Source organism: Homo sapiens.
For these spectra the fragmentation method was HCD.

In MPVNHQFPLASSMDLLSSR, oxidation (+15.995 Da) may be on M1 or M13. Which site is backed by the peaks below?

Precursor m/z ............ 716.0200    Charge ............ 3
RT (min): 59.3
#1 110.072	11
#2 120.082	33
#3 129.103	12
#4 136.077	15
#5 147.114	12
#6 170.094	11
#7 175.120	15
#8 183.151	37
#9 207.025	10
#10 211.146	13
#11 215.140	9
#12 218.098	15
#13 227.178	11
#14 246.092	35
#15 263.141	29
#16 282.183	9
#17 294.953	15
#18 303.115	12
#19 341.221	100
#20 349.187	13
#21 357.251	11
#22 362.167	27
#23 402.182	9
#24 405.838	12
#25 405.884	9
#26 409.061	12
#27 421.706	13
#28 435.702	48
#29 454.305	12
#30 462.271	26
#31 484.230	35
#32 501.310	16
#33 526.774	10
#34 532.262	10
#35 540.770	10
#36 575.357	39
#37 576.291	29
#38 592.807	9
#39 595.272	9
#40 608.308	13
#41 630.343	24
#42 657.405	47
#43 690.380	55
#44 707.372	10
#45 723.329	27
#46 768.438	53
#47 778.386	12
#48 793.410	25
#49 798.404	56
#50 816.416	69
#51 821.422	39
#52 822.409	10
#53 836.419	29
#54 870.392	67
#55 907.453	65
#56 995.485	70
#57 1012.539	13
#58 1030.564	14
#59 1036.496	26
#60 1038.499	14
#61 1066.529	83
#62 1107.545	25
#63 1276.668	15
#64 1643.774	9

On the basis of b7 at 870.392, y9 at 995.485 and y10 at 1066.529, the site that fits is M1, not M13. With the modification at M1, the peptide reads M(ox)PVNHQFPLASSMDLLSSR.

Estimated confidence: 0.90
Fragment matches: {"y1": 175.12, "y3": 349.19, "y4": 462.27, "y5": 575.36, "y6": 690.38, "y7": 821.42, "y9": 995.49, "y10": 1066.53, "y12": 1276.67, "b5": 595.27, "b6": 723.33, "b6^2+": 362.17, "b7": 870.39, "b7^2+": 435.70, "b8^2+": 484.23, "b9^2+": 540.77, "b10^2+": 576.29, "y15-NH3^2+": 836.42, "b9-NH3^2+": 532.26, "int(PL-CO)": 183.15, "int(PL)": 211.15, "int(LL)": 227.18, "int(PLA)": 282.18, "imm. H": 110.07, "imm. F": 120.08}